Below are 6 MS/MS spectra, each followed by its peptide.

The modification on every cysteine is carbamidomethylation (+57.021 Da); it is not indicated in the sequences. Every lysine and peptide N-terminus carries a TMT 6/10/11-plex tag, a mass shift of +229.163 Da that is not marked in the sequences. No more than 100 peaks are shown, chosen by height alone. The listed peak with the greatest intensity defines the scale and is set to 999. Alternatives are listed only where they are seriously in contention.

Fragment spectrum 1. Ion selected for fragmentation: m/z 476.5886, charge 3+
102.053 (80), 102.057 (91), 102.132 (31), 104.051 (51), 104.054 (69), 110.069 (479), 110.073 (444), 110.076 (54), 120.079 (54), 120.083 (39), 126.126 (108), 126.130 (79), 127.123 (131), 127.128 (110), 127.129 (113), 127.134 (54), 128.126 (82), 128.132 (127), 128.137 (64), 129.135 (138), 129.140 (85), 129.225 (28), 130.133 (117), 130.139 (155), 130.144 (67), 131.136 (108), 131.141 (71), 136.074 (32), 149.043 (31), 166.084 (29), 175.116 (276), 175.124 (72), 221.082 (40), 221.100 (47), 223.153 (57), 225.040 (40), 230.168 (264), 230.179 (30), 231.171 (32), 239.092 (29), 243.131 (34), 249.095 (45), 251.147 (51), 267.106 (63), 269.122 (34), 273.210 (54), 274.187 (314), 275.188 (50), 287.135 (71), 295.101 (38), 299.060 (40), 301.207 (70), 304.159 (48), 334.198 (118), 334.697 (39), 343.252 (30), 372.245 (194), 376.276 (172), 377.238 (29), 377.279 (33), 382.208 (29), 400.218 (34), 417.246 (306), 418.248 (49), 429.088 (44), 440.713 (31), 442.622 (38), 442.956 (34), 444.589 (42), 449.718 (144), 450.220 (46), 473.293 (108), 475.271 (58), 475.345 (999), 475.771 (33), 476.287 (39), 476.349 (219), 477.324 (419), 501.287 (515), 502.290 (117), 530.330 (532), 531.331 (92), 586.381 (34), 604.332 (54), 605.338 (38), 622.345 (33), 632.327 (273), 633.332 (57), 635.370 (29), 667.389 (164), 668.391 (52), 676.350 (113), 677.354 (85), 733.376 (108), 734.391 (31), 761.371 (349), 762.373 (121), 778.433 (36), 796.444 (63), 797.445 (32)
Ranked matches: {"AAEMEHLLER": "99%"}
Bond coverage: 9 of 9
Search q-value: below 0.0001
Peak assignments: 175.116 is y1; 304.159 is y2; 417.246 is y3; 530.330 is y4; 667.389 is y5; 334.198 is y5^2+; 301.207 is b1; 372.245 is b2; 501.287 is b3; 632.327 is b4; 761.371 is b5; 449.718 is b6^2+; 287.135 is y2-17; 400.218 is y3-17; 440.713 is b6-18^2+; 273.210 is a1; 473.293 is a3; 604.332 is a4; 733.376 is a5; 102.057 is imm. E; 104.054 is imm. M; 110.073 is imm. H; 126.126 is reporter; 126.130 is reporter; 127.123 is reporter; 127.128 is reporter; 127.129 is reporter; 127.134 is reporter; 128.126 is reporter; 128.132 is reporter; 128.137 is reporter; 129.135 is reporter; 129.140 is reporter; 130.133 is reporter; 130.139 is reporter; 130.144 is reporter; 131.136 is reporter; 131.141 is reporter; 334.697 is y5^2+ 13C; 418.248 is y3 13C; 450.220 is b6^2+ 13C; 502.290 is b3 13C; 531.331 is y4 13C; 605.338 is a4 13C; 633.332 is b4 13C; 668.391 is y5 13C; 762.373 is b5 13C

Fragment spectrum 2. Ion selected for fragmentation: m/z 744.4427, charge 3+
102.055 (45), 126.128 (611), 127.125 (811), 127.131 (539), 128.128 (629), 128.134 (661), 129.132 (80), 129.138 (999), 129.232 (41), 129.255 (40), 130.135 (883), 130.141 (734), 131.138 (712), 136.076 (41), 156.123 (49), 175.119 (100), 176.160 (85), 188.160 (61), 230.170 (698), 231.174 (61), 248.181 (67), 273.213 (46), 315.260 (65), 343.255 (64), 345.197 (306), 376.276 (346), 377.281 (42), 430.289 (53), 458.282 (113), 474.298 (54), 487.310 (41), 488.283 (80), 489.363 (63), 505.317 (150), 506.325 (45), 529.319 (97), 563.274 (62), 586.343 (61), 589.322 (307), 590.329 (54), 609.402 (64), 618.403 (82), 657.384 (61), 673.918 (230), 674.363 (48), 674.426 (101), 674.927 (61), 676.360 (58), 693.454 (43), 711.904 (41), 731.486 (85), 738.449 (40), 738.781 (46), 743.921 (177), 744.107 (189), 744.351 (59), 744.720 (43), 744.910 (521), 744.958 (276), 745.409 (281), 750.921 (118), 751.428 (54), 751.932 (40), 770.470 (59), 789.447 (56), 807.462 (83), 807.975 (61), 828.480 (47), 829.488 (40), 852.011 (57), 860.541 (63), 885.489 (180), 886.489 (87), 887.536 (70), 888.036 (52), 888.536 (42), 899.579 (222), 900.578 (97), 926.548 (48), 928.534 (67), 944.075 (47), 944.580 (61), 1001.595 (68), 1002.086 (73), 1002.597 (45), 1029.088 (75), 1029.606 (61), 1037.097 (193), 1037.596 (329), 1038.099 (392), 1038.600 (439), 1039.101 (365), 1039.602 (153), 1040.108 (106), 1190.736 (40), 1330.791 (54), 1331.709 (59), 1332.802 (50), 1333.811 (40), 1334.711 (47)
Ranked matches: {"DLAGALDEKELIEK": "99%"}
Bond coverage: 13 of 13
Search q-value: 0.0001
Peak assignments: 376.276 is y1; 505.317 is y2; 618.403 is y3; 731.486 is y4; 860.541 is y5; 609.402 is y6^2+; 673.918 is y7^2+; 852.011 is y11^2+; 887.536 is y12^2+; 944.075 is y13^2+; 345.197 is b1; 458.282 is b2; 529.319 is b3; 586.343 is b4; 657.384 is b5; 770.470 is b6; 885.489 is b7; 750.921 is b10^2+; 807.462 is b11^2+; 928.534 is b13^2+; 487.310 is y2-18; 488.283 is y2-17; 430.289 is a2; 738.449 is parent-18^3+; 102.055 is imm. E; 230.170 is intact tag; 126.128 is reporter; 127.125 is reporter; 127.131 is reporter; 128.128 is reporter; 128.134 is reporter; 129.132 is reporter; 129.138 is reporter; 130.135 is reporter; 130.141 is reporter; 131.138 is reporter; 231.174 is intact tag 13C; 377.281 is y1 13C; 506.325 is y2 13C; 674.426 is y7^2+ 13C; 674.927 is y7^2+ 13C2; 738.781 is parent-18^3+ 13C; 751.428 is b10^2+ 13C; 751.932 is b10^2+ 13C2; 886.489 is b7 13C; 888.036 is y12^2+ 13C; 888.536 is y12^2+ 13C2; 944.580 is y13^2+ 13C

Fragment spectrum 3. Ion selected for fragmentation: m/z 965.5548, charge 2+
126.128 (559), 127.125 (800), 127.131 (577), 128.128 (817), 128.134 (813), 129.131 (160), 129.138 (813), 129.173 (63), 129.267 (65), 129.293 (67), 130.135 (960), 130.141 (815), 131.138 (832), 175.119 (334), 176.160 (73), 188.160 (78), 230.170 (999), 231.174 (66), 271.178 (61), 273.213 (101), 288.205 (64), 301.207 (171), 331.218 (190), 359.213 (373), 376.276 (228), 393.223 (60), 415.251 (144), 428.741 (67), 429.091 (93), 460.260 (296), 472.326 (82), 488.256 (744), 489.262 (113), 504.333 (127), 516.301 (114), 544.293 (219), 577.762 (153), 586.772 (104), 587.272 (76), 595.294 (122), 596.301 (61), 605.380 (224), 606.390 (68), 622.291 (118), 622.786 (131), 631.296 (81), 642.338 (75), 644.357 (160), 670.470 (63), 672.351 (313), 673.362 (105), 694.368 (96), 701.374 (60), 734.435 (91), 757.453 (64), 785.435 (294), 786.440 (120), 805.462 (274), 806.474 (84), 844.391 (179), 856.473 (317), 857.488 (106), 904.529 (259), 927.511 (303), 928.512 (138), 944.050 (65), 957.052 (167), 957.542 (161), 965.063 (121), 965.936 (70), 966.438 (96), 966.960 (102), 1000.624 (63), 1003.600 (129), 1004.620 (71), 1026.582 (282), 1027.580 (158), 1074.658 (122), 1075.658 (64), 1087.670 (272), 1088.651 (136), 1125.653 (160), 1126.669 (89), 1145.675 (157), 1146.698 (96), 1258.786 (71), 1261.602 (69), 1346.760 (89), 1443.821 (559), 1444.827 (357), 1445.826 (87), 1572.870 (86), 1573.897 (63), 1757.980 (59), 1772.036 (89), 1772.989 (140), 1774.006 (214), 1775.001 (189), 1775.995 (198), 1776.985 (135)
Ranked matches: {"ANEQLAAVVAETQK": "99%"}
Bond coverage: 12 of 13
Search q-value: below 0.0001
Peak assignments: 376.276 is y1; 504.333 is y2; 605.380 is y3; 805.462 is y5; 904.529 is y6; 1003.600 is y7; 1145.675 is y9; 301.207 is b1; 415.251 is b2; 544.293 is b3; 672.351 is b4; 785.435 is b5; 856.473 is b6; 927.511 is b7; 1026.582 is b8; 1125.653 is b9; 273.213 is a1; 516.301 is a3; 644.357 is a4; 230.170 is intact tag; 126.128 is reporter; 127.125 is reporter; 127.131 is reporter; 128.128 is reporter; 128.134 is reporter; 129.131 is reporter; 129.138 is reporter; 130.135 is reporter; 130.141 is reporter; 131.138 is reporter; 231.174 is intact tag 13C; 786.440 is b5 13C; 928.512 is b7 13C; 1027.580 is b8 13C

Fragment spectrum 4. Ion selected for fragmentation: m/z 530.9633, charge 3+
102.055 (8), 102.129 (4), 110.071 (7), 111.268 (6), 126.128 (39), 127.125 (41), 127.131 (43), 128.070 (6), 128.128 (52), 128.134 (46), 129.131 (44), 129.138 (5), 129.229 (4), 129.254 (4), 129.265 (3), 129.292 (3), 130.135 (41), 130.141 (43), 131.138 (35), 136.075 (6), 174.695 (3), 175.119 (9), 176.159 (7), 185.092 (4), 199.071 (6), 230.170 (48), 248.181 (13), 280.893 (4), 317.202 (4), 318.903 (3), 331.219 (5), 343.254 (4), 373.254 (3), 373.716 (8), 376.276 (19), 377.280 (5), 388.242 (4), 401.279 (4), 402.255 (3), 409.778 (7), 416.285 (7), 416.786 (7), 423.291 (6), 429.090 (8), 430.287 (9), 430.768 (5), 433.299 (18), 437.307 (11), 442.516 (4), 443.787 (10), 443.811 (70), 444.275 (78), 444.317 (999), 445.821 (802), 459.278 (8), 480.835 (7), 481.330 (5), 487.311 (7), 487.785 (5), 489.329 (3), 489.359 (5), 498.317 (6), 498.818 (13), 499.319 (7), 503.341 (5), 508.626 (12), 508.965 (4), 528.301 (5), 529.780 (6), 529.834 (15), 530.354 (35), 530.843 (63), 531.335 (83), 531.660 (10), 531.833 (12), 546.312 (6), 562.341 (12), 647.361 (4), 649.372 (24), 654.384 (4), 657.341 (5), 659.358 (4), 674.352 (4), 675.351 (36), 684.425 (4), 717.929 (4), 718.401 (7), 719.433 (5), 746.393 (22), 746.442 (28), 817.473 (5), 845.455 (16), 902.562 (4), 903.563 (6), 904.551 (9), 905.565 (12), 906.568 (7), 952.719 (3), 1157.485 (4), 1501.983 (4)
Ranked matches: {"TGASEAVPSEGK": "90%"}
Bond coverage: 11 of 11
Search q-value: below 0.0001
Peak assignments: 376.276 is y1; 433.299 is y2; 562.341 is y3; 649.372 is y4; 373.716 is y5^2+; 331.219 is b1; 388.242 is b2; 459.278 is b3; 546.312 is b4; 675.351 is b5; 746.393 is b6; 845.455 is b7; 528.301 is b4-18; 657.341 is b5-18; 647.361 is a5; 102.055 is imm. E; 230.170 is intact tag; 126.128 is reporter; 127.125 is reporter; 127.131 is reporter; 128.128 is reporter; 128.134 is reporter; 129.131 is reporter; 129.138 is reporter; 130.135 is reporter; 130.141 is reporter; 131.138 is reporter; 377.280 is y1 13C

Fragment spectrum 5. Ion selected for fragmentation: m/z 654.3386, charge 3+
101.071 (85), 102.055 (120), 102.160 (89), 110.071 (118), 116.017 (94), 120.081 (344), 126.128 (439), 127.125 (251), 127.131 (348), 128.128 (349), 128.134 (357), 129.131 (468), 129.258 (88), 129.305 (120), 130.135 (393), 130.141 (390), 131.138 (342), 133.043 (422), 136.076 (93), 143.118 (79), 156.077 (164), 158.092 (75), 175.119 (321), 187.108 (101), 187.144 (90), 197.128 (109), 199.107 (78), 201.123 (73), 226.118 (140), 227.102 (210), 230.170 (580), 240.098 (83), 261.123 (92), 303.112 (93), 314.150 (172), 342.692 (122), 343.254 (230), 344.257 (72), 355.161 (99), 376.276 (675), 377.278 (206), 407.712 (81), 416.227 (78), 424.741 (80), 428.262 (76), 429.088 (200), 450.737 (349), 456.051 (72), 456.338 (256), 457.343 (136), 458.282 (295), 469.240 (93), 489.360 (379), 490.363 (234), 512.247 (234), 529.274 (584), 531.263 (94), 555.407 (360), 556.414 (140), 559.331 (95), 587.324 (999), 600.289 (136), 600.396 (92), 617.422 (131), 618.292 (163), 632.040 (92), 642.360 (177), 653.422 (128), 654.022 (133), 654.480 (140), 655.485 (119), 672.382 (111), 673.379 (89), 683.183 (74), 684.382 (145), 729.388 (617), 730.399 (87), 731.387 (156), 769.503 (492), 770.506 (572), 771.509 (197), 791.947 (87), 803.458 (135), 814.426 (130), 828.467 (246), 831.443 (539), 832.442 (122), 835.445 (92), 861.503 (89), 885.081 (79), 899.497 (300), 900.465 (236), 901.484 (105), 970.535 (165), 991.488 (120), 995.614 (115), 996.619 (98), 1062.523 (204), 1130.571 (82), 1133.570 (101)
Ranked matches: {"LDEPFCAAVSIPQER": "99%"}
Bond coverage: 12 of 14
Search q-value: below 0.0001
Peak assignments: 175.119 is y1; 529.274 is y4; 642.360 is y5; 729.388 is y6; 828.467 is y7; 899.497 is y8; 970.535 is y9; 1130.571 is y10; 343.254 is b1; 458.282 is b2; 587.324 is b3; 684.382 is b4; 831.443 is b5; 991.488 is b6; 1062.523 is b7; 1133.570 is b8; 158.092 is y1-17; 512.247 is y4-17; 559.331 is a3; 803.458 is a5; 303.112 is int CAA; 355.161 is int PQE; 101.071 is imm. Q; 102.055 is imm. E; 120.081 is imm. F; 133.043 is imm. C(cam); 230.170 is intact tag; 126.128 is reporter; 127.125 is reporter; 127.131 is reporter; 128.128 is reporter; 128.134 is reporter; 129.131 is reporter; 130.135 is reporter; 130.141 is reporter; 131.138 is reporter; 344.257 is b1 13C; 832.442 is b5 13C

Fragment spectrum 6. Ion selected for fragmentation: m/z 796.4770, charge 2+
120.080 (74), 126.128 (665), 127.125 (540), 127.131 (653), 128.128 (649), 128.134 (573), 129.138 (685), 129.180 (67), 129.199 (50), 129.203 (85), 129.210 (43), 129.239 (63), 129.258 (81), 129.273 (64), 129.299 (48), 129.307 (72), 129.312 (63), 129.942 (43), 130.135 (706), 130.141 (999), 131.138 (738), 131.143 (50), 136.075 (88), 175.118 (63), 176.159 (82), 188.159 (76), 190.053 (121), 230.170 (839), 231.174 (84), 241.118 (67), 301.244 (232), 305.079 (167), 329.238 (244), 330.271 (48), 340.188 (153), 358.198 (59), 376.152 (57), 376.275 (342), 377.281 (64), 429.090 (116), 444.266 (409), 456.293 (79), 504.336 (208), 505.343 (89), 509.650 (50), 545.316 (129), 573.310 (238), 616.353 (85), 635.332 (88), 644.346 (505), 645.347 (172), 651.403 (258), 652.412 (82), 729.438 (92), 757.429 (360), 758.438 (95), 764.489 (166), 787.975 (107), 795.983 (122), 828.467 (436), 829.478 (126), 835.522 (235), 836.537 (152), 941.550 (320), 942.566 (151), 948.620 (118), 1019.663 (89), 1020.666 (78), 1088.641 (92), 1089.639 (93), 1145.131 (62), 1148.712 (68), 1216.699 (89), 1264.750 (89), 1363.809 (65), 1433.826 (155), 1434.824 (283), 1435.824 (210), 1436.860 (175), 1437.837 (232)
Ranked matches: {"VDEAIALFQK": "99%"}
Bond coverage: 9 of 9
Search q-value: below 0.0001
Peak assignments: 376.275 is y1; 504.336 is y2; 651.403 is y3; 764.489 is y4; 835.522 is y5; 948.620 is y6; 329.238 is b1; 444.266 is b2; 573.310 is b3; 644.346 is b4; 757.429 is b5; 828.467 is b6; 941.550 is b7; 301.244 is a1; 545.316 is a3; 616.353 is a4; 729.438 is a5; 787.975 is parent-17^2+; 120.080 is imm. F; 230.170 is intact tag; 126.128 is reporter; 127.125 is reporter; 127.131 is reporter; 128.128 is reporter; 128.134 is reporter; 129.138 is reporter; 130.135 is reporter; 130.141 is reporter; 131.138 is reporter; 131.143 is reporter; 231.174 is intact tag 13C; 377.281 is y1 13C; 505.343 is y2 13C; 645.347 is b4 13C; 652.412 is y3 13C; 758.438 is b5 13C

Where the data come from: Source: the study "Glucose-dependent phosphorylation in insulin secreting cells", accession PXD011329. The biological material was derived from Rattus norvegicus. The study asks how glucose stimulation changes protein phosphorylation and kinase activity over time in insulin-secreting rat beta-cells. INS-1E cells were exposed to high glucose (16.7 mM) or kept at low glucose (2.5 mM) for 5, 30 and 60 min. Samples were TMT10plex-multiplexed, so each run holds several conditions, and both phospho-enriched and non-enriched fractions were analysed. The proteins were cleaved with trypsin. Data acquired on LTQ Orbitrap Elite.